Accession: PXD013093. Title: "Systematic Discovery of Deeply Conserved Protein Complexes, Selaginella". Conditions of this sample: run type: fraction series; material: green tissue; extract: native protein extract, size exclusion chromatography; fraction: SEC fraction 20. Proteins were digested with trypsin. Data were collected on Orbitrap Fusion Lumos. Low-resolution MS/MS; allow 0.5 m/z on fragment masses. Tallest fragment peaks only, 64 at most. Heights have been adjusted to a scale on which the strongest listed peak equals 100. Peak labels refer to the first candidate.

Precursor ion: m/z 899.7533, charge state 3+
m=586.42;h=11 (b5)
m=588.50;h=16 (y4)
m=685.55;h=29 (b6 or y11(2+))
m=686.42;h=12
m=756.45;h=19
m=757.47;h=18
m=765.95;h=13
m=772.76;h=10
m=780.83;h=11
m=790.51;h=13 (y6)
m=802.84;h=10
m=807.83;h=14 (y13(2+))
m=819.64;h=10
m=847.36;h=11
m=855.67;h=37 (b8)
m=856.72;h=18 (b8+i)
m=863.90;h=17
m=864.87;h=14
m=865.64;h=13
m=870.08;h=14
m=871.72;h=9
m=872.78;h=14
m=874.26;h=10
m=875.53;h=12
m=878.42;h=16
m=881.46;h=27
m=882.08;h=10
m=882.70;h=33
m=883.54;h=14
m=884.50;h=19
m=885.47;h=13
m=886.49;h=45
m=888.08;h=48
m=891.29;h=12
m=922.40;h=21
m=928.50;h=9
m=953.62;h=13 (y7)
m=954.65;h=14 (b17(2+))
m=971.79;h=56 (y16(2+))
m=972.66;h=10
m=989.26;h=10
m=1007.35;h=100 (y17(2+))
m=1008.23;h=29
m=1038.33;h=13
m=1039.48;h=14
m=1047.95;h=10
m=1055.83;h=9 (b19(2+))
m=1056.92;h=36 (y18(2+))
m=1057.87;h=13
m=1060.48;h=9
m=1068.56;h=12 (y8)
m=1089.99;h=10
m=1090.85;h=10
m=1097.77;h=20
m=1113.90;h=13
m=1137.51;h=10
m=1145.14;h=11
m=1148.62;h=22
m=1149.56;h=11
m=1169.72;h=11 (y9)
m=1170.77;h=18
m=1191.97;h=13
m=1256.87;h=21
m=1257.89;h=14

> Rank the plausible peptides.
DDIELVAVNDPFISTDYMAYMFK, probability 99%

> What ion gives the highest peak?
Peak m/z 1007.35 -> y17(2+): the last 17 residues (AVNDPFISTDYMAYMFK), charge 2+.

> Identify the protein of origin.
Glyceraldehyde-3-phosphate dehydrogenase (SELMODRAFT_169833, D8RB93), residues 30 to 52 (not unique: other genes encoding it, 1).

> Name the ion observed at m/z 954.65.
The peak at m/z 954.65 belongs to b17(2+), i.e. the first 17 residues (DDIELVAVNDPFISTDY), charge 2+.

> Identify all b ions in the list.
b5, b8, b17 and b19.